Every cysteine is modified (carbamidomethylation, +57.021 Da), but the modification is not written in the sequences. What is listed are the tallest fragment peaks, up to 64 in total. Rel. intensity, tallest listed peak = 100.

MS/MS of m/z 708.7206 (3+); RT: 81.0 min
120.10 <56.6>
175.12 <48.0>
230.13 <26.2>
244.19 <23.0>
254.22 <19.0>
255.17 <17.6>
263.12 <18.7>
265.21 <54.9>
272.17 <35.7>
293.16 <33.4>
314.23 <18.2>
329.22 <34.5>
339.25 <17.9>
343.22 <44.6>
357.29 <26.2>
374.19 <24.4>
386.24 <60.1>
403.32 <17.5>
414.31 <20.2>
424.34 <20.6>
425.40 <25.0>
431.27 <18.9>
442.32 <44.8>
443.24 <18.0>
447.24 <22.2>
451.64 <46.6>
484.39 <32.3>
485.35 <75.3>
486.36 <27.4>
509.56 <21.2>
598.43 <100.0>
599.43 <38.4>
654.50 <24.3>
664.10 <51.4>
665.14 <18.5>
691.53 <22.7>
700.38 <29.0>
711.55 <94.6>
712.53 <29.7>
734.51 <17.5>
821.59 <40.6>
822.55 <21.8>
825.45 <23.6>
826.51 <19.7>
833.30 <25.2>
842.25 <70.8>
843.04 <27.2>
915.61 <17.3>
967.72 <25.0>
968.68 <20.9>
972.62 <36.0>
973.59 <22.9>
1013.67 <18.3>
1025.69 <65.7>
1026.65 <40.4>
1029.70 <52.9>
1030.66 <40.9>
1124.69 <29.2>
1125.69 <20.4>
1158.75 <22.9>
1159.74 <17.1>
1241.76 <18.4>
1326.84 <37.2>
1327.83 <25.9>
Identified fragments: 175.12 [y1], 386.24 [y3], 485.35 [y4], 598.43 [y5], 711.55 [y6], 915.61 [y8], 972.62 [y9], 1029.70 [y10], 1158.75 [y11], 1326.84 [y13], 664.10 [y13^2+], 842.25 [y17^2+], 343.22 [b4], 442.32 [b5], 424.34 [b5-H2O], 244.19 [a3], 414.31 [a5], 254.22 [b3-H2O or y2-H2O], 272.17 [b3 or y2], 120.10 [Imm-F], 443.24 [b5 isotope], 486.36 [y4 isotope], 599.43 [y5 isotope], 712.53 [y6 isotope], 973.59 [y9 isotope], 1030.66 [y10 isotope], 1159.74 [y11 isotope], 1327.83 [y13 isotope]
Candidate peptides:
1. LSAAVPTASPAEGGGFLLVNPR [99%]
Elemental formula: C95H154N26O29; Theoretical neutral mass: 2123.1375 Da; From protein: PQ loop repeat-containing protein (TGME49_253420, S8GTD3); Organism: Toxoplasma gondii; Observed mass: 2123.140 Da; Residues whose order the peaks leave open: L1-A4, P6-S9, P10-A11, G15-F16, N20-P21

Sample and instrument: Derived from Toxoplasma gondii. The digesting enzyme was trypsin. The measurements were made on Orbitrap Eclipse. MS2 resolution: low (0.5 m/z tolerance).